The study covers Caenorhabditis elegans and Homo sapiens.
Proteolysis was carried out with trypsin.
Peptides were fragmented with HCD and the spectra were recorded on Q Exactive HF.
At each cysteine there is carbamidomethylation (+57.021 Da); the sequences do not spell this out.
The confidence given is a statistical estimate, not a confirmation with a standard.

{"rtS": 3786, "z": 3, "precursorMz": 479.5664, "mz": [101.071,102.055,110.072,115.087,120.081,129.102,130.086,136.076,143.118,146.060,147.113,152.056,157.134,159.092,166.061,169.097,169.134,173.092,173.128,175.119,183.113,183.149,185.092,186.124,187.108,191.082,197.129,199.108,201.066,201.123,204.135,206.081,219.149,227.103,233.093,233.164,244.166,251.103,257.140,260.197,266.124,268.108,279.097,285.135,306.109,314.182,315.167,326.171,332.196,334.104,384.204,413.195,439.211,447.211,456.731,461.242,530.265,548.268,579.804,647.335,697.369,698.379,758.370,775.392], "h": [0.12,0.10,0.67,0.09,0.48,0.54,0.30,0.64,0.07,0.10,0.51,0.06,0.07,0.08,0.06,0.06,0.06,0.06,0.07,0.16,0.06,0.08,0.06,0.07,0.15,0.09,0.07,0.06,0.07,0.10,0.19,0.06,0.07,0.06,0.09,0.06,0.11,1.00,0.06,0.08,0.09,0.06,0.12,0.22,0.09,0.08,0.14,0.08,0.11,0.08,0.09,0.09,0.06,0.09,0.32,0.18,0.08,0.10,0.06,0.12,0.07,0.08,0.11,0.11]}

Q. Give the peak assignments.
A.
147.11  y1 +K
204.14  y2 +G
332.20  y3 +Q
548.27  y5 +TD
647.34  y6 +V
775.39  y7 +Q
456.73  y8^2+ +H
530.27  y9^2+ +F
579.80  y10^2+ +V
279.10  b2 +DY
129.10  y1-H2O
130.09  y1-NH3
186.12  y2-H2O
187.11  y2-NH3
314.18  y3-H2O
315.17  y3-NH3
266.12  y5-NH3^2+
758.37  y7-NH3
251.10  a2
173.13  int VT-CO
183.11  int VT-H2O
201.12  int VT
257.14  int FH-CO
285.14  int FH
384.20  int VFH
413.20  int FHQ
101.07  Q immonium
110.07  H immonium
120.08  F immonium
136.08  Y immonium

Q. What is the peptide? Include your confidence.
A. DYVFHQVTDQGK
Est. probability: 0.99
Could also be: n/a

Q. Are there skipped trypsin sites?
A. No.

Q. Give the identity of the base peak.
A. You are looking at a2 at m/z 251.103, which corresponds to the first 2 residues (DY), charge 1+, minus CO.

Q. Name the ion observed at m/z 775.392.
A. The ion at m/z 775.392 is y7, corresponding to the last 7 residues (QVTDQGK), charge 1+.